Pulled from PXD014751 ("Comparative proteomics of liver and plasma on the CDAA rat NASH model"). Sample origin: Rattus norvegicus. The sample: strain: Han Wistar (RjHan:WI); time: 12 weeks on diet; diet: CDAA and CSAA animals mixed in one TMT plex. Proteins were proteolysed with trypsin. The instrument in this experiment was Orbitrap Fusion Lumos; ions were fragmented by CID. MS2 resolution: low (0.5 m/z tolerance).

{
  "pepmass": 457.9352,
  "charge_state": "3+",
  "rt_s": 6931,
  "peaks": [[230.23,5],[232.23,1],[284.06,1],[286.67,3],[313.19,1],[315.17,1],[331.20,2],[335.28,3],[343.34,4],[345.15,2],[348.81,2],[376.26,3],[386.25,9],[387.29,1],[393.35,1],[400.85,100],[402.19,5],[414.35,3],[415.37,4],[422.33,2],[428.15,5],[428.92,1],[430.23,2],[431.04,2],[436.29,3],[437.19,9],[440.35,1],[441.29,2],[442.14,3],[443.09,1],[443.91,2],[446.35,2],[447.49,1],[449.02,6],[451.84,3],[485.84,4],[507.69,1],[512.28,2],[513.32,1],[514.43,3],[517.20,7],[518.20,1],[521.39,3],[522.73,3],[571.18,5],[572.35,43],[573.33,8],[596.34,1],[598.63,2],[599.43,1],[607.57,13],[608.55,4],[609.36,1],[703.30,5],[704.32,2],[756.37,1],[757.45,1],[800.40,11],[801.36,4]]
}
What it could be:
1) TK(tmt)LPWDAVGR (99%)
Formula: C60[13C]4H103N16[15N]O16
Theoretical neutral mass: 1370.7873 Da
Share of listed intensity explained: 64%
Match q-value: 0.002
Protein's organism: Rattus norvegicus
Neutral mass: 1370.784 Da
Fragment matches: 400.85 y7++, 572.35 b3, 800.40 y7, 573.33 b3 isotope, 517.20 y5, 703.30 y6, 428.15 b5++, 230.23 b2++, 402.19 y4, 485.84 b6++, 801.36 y7 isotope, 335.28 b4++, 286.67 b3++, 521.39 b7++, 704.32 y6 isotope, 518.20 y5 isotope